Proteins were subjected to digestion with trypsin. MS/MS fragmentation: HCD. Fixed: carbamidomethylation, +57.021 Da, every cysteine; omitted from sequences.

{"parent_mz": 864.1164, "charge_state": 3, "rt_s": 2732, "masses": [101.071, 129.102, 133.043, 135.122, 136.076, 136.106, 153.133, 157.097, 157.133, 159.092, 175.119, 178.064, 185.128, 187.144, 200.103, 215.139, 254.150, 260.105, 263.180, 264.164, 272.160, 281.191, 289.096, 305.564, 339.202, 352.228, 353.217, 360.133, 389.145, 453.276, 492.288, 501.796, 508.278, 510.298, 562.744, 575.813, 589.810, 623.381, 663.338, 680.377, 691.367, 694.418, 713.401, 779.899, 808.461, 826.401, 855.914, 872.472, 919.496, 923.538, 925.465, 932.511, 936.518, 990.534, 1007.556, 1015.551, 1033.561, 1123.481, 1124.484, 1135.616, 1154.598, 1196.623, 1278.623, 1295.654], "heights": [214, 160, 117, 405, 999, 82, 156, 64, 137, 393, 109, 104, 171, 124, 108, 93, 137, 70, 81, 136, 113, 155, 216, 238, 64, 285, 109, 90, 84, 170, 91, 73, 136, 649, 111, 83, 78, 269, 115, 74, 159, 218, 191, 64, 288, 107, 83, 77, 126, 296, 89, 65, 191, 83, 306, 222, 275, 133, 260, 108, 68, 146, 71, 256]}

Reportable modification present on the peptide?
Yes - a heavy SILAC label on K5 and a heavy SILAC label on K25.

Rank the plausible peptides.
IASVK[+6.0201]PSDAGTYVCQAQNALGTAQK[+6.0201]
Est. probability: 0.99
Close rivals: none

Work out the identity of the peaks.
136.08  imm. Y
510.30  y5
135.12  y1-18
1007.56  y10
808.46  y8
352.23  y3
1033.56  b11
623.38  y6
1295.65  precursor(2+)
1015.55  b11-18
694.42  y7
289.10  int CQ
101.07  imm. Q
936.52  y9
185.13  b2
453.28  y4
153.13  y1
281.19  y2
1196.62  b12
254.15  b3-18
157.13  a2
264.16  y2-17
508.28  b11-18(2+)
919.50  y9-17
133.04  imm. C(cam)
272.16  b3
353.22  b4-18
1135.62  y11
200.10  int QA
492.29  y5-18
360.13  int CQA
990.53  y10-17
136.11  y1-17
263.18  y2-18
589.81  b12-18(2+)
260.11  int VC
932.51  b10
339.20  y7-17(2+)

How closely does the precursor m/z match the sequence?
Using the theoretical m/z of 864.1159, one obtains an error of +0.5 ppm.

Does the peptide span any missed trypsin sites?
None.

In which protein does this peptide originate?
Basement membrane-specific heparan sulfate proteoglycan core protein (Hspg2, Q05793), residues 2493 to 2517.

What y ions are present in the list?
y1, y2, y3, y4, y5, y6, y7, y8, y9, y10 and y11.